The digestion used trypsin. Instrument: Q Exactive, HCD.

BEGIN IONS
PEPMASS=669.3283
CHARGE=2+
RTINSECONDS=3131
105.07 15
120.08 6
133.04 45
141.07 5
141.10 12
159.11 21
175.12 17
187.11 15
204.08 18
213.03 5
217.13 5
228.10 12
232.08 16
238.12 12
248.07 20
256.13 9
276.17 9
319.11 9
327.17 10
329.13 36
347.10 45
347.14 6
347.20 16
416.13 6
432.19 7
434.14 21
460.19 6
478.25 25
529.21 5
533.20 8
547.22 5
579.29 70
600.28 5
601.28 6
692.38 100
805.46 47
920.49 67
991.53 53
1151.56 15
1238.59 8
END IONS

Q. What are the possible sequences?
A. VSC(cam)ADILTMATR - very high

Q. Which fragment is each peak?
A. 175.12 is y1, 276.17 is y2, 347.20 is y3, 478.25 is y4, 579.29 is y5, 692.38 is y6, 805.46 is y7, 920.49 is y8, 991.53 is y9, 1151.56 is y10, 1238.59 is y11, 187.11 is b2, 347.14 is b3, 533.20 is b5, 329.13 is b3-H2O, 159.11 is a2, 204.08 is internal-C(cam)A-CO, 232.08 is internal-C(cam)A, 248.07 is internal-SC(cam), 319.11 is internal-SC(cam)A, 347.10 is internal-C(cam)AD, 434.14 is internal-SC(cam)AD, 460.19 is internal-C(cam)ADI, 133.04 is imm(C(cam))

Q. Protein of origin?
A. Peroxidase 50 (PER50, Q43731, Arabidopsis thaliana), residues 123 to 134; number of other genes with the same peptide: 6.

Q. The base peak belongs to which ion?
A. What appears at m/z 692.38 is y6, namely the last 6 residues (LTMATR), charge 1+.